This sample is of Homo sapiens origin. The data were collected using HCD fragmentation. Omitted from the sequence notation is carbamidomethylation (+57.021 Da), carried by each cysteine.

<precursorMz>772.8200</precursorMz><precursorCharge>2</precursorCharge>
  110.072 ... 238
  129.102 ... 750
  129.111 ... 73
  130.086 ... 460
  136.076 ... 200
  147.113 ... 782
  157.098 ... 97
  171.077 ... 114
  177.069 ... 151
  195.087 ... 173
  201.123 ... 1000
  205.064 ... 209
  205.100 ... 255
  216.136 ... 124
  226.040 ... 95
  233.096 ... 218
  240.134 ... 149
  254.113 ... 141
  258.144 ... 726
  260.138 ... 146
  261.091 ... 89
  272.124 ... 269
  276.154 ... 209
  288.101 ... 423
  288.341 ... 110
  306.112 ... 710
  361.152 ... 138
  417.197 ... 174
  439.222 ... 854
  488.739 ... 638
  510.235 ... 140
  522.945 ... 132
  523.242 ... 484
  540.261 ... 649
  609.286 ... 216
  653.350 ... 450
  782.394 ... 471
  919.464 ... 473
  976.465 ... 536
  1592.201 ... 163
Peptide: CTM[Oxidation]CGHELTYEK
Conf.: 90%
Mods: oxidation on M3
Molecular formula: C62H97N17O23S3
Calculated mass: 1543.6105 Da
Mass error: +9.6 ppm
Backbone bonds with an ion: 8 of 11
Stretches of unproven order: C1-C4
Peak assignments: 147.113 is y1 +K; 276.154 is y2 +E; 439.222 is y3 +Y; 540.261 is y4 +T; 653.350 is y5 +L; 782.394 is y6 +E; 919.464 is y7 +H; 976.465 is y8 +G; 488.739 is y8++; 129.102 is y1-H2O; 130.086 is y1-NH3; 258.144 is y2-H2O; 523.242 is y4-NH3; 195.087 is internal GH; 110.072 is imm. H; 136.076 is imm. Y